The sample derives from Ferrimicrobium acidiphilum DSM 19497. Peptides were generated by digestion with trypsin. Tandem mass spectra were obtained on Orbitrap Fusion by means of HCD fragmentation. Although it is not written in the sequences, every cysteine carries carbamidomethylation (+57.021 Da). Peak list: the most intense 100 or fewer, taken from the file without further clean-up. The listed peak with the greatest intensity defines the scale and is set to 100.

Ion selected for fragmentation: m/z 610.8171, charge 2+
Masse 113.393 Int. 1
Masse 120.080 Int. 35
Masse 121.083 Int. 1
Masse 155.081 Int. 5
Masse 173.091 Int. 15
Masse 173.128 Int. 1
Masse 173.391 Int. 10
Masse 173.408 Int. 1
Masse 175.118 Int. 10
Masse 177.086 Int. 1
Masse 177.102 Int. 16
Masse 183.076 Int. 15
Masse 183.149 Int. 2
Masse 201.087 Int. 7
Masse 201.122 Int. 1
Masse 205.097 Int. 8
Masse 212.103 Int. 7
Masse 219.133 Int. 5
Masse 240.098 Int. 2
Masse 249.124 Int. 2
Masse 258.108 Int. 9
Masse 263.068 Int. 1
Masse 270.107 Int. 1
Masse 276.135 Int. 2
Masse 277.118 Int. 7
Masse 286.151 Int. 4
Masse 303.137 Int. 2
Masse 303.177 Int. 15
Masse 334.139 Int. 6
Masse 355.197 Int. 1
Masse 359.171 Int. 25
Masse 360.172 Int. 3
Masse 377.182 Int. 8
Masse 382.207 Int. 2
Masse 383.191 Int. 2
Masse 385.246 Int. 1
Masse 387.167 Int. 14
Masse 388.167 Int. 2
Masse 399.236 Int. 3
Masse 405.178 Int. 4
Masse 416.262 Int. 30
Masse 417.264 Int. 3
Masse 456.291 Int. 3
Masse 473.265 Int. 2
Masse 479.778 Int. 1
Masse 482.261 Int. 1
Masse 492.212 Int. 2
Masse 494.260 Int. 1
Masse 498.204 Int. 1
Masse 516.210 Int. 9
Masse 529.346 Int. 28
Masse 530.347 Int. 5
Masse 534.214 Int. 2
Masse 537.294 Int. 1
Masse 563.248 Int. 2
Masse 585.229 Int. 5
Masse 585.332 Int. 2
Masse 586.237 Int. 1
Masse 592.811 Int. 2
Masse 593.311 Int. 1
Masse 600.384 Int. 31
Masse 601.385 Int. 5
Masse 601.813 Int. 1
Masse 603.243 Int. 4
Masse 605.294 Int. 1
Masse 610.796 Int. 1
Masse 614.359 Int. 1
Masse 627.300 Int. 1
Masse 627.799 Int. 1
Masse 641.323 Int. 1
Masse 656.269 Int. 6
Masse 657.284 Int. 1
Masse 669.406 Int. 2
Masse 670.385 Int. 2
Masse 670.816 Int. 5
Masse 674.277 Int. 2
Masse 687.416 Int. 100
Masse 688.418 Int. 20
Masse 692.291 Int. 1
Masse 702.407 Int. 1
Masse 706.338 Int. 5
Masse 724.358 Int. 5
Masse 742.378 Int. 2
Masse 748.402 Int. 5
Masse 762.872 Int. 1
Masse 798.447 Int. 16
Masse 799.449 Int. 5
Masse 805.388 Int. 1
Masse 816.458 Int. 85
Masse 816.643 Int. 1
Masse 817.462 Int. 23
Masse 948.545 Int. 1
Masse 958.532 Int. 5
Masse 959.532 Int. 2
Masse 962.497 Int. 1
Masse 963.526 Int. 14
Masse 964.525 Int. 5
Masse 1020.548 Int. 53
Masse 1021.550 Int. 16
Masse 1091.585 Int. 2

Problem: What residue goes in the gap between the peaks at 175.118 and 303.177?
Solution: With a residue mass of 128.059, glutamine (Q) matches the gap of 128.059.

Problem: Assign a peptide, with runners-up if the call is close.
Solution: EAGFESAIIQR (firm, 99%)

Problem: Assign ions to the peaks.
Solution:
175.118  y1
303.177  y2
416.262  y3
529.346  y4
600.384  y5
687.416  y6
816.458  y7
963.526  y8
1020.548  y9
1091.585  y10
201.087  b2
258.108  b3
405.178  b4
534.214  b5
692.291  b7
286.151  y2-NH3
399.236  y3-NH3
669.406  y6-H2O
670.385  y6-NH3
798.447  y7-H2O
473.265  y8-H2O^2+
537.294  y10-H2O^2+
183.076  b2-H2O
240.098  b3-H2O
387.167  b4-H2O
516.210  b5-H2O
603.243  b6-H2O
674.277  b7-H2O
173.091  a2
377.182  a4
601.813  p-H2O^2+
177.102  internal GF-CO
205.097  internal GF
249.124  internal FE-CO
276.135  internal AGF
277.118  internal FE
334.139  internal GFE
385.246  internal SAII
120.080  imm F
121.083  imm F M+1
388.167  b4-H2O M+1
417.264  y3 M+1
530.347  y4 M+1
601.385  y5 M+1
688.418  y6 M+1
799.449  y7-H2O M+1
817.462  y7 M+1
964.525  y8 M+1
1021.550  y9 M+1

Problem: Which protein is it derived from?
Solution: Imidazole glycerol phosphate synthase subunit HisH (hisH, A0A0D8FUL6), residues 59 to 69.

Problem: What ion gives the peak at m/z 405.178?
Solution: m/z: 405.178 | Ion: b4 | Description: the first 4 residues (EAGF), charge 1+

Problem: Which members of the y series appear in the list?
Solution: y1, y2, y3, y4, y5, y6, y7, y8, y9 and y10.